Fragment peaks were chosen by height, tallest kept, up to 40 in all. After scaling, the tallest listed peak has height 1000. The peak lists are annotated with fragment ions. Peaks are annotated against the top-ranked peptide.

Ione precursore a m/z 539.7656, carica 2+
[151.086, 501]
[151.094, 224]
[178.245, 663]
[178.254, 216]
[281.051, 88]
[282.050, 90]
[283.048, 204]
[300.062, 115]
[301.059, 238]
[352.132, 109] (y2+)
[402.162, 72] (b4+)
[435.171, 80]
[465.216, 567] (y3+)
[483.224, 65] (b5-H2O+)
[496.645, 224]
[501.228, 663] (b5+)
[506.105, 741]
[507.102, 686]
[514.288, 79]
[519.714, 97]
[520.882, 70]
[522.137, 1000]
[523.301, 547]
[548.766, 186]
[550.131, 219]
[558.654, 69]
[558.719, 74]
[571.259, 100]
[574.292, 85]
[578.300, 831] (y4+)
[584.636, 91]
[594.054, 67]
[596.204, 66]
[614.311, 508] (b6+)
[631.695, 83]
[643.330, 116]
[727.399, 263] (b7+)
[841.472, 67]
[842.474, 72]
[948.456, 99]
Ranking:
  GSQEVLLM[+15.9949]W, confident, 99%
Formula: C48H75N11O15S
Calculated mass: 1077.5165 Da
Mass error: +0.2 ppm
Explained intensity: 30%
Organism: Homo sapiens
Neutral mass: 1077.517 Da
Order taken from the database: G1-E4, M8-W9

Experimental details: The sample under study is from Homo sapiens. Recorded for this sample: material: CD34-enriched hematopoietic progenitor cells from mobilized blood; clinical group: benign (no hematological malignancy); extract: HLA class I peptides (W6/32 immunoaffinity); method: nano-LC-MS/MS, Orbitrap Fusion Lumos, CID, positive. No digest: the peptides were measured without adding a protease. Fragment ions were generated by CID.